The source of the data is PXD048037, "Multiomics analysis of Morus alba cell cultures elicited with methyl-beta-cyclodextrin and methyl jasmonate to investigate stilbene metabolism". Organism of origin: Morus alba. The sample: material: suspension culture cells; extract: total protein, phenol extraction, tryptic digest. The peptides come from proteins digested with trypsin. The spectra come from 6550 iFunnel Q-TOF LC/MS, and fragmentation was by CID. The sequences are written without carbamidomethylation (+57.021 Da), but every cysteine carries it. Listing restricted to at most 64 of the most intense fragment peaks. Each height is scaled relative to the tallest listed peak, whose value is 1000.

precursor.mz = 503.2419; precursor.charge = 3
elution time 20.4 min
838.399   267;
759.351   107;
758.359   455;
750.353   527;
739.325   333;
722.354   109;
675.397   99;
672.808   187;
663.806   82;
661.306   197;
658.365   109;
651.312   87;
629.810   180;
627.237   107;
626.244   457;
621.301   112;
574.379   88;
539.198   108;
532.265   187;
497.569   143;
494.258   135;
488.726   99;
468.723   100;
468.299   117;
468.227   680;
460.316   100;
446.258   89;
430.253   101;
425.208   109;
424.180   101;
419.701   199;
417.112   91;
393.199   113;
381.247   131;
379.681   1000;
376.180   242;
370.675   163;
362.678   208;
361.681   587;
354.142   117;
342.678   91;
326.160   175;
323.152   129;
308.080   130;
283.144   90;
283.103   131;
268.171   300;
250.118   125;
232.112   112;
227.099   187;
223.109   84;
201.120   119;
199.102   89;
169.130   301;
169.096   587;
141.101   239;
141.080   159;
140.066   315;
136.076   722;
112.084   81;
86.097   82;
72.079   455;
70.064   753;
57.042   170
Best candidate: YSSR(me)GGGAPEGNWR
How sure: speculative
Ion assignments:
838.399   267 [n/a];
759.351   107 [n/a];
758.359   455 [y6];
750.353   527 [b8];
739.325   333 [n/a];
722.354   109 [a8];
675.397   99 [n/a];
672.808   187 [n/a];
663.806   82 [y13-H2O²⁺];
661.306   197 [y5];
658.365   109 [n/a];
651.312   87 [n/a];
629.810   180 [n/a];
627.237   107 [n/a];
626.244   457 [n/a];
621.301   112 [n/a];
574.379   88 [n/a];
539.198   108 [n/a];
532.265   187 [y4];
497.569   143 [prec-NH3³⁺];
494.258   135 [n/a];
488.726   99 [b10²⁺];
468.723   100 [n/a];
468.299   117 [n/a];
468.227   680 [n/a];
460.316   100 [n/a];
446.258   89 [n/a];
430.253   101 [n/a];
425.208   109 [n/a];
424.180   101 [n/a];
419.701   199 [n/a];
417.112   91 [n/a];
393.199   113 [n/a];
381.247   131 [n/a];
379.681   1000 [y6²⁺];
376.180   242 [n/a];
370.675   163 [y6-H2O²⁺];
362.678   208 [n/a];
361.681   587 [n/a];
354.142   117 [n/a];
342.678   91 [n/a];
326.160   175 [n/a];
323.152   129 [n/a];
308.080   130 [n/a];
283.144   90 [b5²⁺];
283.103   131 [n/a];
268.171   300 [n/a];
250.118   125 [n/a];
232.112   112 [n/a];
227.099   187 [n/a];
223.109   84 [a2];
201.120   119 [n/a];
199.102   89 [n/a];
169.130   301 [n/a];
169.096   587 [n/a];
141.101   239 [n/a];
141.080   159 [n/a];
140.066   315 [n/a];
136.076   722 [immonium Y];
112.084   81 [n/a];
86.097   82 [n/a];
72.079   455 [n/a];
70.064   753 [immonium P];
57.042   170 [n/a]